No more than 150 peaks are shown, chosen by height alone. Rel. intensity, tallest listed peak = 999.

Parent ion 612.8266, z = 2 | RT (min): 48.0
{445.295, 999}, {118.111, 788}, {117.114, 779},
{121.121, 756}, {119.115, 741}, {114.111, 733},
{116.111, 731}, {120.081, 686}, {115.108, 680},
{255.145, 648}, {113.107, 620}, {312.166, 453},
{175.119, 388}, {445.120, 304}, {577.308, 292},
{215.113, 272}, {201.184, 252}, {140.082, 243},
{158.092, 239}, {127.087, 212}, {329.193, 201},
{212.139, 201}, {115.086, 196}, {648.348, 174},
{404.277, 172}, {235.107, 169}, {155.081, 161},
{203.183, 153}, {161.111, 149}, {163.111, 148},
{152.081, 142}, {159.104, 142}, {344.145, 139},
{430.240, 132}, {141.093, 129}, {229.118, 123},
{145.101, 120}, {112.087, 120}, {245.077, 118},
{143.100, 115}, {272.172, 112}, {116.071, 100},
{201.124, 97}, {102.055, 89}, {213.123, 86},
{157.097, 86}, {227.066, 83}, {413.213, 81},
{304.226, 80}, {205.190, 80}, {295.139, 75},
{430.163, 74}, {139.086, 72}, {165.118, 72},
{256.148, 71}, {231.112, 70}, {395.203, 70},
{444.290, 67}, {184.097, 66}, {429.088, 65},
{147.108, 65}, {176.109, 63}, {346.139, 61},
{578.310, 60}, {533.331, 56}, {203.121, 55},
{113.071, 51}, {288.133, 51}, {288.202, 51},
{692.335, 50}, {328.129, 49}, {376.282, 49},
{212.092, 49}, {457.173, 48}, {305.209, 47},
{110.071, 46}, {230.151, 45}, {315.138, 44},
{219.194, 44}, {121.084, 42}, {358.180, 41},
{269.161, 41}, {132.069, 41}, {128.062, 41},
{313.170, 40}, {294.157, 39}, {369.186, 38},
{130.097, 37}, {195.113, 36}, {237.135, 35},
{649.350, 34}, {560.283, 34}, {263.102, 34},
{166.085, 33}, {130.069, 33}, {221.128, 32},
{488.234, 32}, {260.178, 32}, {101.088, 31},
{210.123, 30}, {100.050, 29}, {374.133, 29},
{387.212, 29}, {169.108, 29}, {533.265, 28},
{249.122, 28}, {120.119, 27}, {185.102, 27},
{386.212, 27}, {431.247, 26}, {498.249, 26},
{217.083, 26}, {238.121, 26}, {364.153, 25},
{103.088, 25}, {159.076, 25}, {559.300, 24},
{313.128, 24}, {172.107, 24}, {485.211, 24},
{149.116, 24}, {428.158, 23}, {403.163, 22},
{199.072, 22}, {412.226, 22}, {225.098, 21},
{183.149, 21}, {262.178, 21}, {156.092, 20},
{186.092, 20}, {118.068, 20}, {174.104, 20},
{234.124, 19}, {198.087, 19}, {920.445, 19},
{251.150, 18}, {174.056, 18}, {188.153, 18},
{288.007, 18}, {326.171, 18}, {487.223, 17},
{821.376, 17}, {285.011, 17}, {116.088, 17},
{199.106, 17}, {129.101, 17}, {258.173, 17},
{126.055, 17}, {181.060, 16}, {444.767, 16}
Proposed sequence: (+304.21)-VEDFTGPR [0.99]
Modified residues: an iTRAQ 8-plex tag on the N-terminus | Calculated monoisotopic mass: 1223.6453 Da | Precursor error: -5.4 ppm | Measured neutral mass: 1223.639 Da | Order taken from the database: none
Ion assignments: 175.119 [y1], 272.172 [y2], 329.193 [y3], 430.240 [y4], 577.308 [y5], 692.335 [y6], 821.376 [y7], 404.277 [b1], 648.348 [b3], 158.092 [y1-NH3], 255.145 [y2-NH3], 312.166 [y3-NH3], 412.226 [y4-H2O], 413.213 [y4-NH3], 559.300 [y5-H2O], 560.283 [y5-NH3], 376.282 [a1], 346.139 [internal-DFT-H2O], 364.153 [internal-DFT], 102.055 [immonium E], 112.087 [immonium R-NH3], 305.209 [whole tag], 113.107 [reporter ion], 114.111 [reporter ion], 115.108 [reporter ion], 116.111 [reporter ion], 117.114 [reporter ion], 118.111 [reporter ion], 119.115 [reporter ion], 120.119 [reporter ion], 121.121 [reporter ion], 256.148 [y2-NH3 M+1], 313.170 [y3-NH3 M+1], 431.247 [y4 M+1], 578.310 [y5 M+1], 649.350 [b3 M+1]

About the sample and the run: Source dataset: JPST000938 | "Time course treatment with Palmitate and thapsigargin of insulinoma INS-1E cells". Derived from Rattus rattus. Experimental condition: material: INS-1E insulinoma cells; strain: INS-1E. Enzyme: trypsin. Setup: LTQ Orbitrap Velos, HCD.